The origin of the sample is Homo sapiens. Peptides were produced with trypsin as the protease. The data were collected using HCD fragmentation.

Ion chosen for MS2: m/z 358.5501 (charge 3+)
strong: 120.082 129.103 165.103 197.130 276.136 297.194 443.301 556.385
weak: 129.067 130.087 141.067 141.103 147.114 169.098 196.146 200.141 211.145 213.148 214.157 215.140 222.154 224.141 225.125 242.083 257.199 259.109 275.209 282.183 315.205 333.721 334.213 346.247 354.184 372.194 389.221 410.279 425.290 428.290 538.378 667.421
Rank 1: QLFQ(+0.98)LPAKK - highly likely, 90%
PTMs: deamidation on Q4
Molecular formula: C51H84N12O13
Cleavages seen: 6 of 8
Protein's organism: Homo sapiens
Precursor neutral mass: 1072.628 Da
Residues whose order the peaks leave open: Q1-F3
Fragment assignments: 120.082: immonium F, 443.301: y4, 129.103: y1-H2O, 297.194: internal-PAK, 556.385: y5, 147.114: y1, 275.209: y2, 200.141: internal-AK, 346.247: y3, 130.087: y1-NH3, 225.125: b2-NH3, 214.157: a2, 169.098: internal-PA, 410.279: internal-LPAK, 222.154: y4++, 224.141: b2-H2O, 257.199: y2-H2O, 425.290: y4-H2O, 389.221: b3, 141.103: internal-PA-CO, 372.194: b3-NH3, 282.183: internal-LPA, 211.145: internal-LP